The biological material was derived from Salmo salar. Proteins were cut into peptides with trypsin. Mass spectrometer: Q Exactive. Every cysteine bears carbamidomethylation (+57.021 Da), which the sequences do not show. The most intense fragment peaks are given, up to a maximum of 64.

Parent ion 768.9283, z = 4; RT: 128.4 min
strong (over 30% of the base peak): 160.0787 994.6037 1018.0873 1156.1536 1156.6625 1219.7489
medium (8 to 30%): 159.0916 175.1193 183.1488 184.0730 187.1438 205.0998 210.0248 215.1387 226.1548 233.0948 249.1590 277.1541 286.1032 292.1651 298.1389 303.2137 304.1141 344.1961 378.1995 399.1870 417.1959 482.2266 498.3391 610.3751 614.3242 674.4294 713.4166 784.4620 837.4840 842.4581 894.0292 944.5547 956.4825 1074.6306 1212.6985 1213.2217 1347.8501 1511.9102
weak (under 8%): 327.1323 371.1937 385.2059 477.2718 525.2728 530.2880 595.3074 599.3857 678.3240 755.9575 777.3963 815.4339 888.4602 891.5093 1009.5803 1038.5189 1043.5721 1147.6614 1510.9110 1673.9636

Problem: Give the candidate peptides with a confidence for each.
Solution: MTTDSLIYIFTLYYKPKPLANTPLIR, almost certain

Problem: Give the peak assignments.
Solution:
1219.75,y11+
1156.66,y19++ isotope
994.60,y9+
1018.09,y17++
1156.15,y19++
944.55,y16++
249.16,int. IY-CO
277.15,int. IY
205.10,a2+
837.48,y14++
1074.63,y18++
233.09,b2+
175.12,y1+
1347.85,y12+
304.11,int. TDS
286.10,int. TDS-H2O
784.46,y7+
894.03,y15++
215.14,int. TL
610.38,y11++
1212.70,y20++
292.17,int. YK
713.42,y6+
674.43,y12++
226.15,int. KP
378.20,int. TLY
187.14,int. TL-CO
417.20,int. TDSL
1511.91,y13+ isotope
498.34,y4+
1673.96,y14+
1510.91,y13+
327.13,int. YY
1147.66,y19-NH3++
525.27,int. YIFT
755.96,y13++
1038.52,b9+
477.27,int. SLIY
599.39,y5+
1009.58,y17-NH3++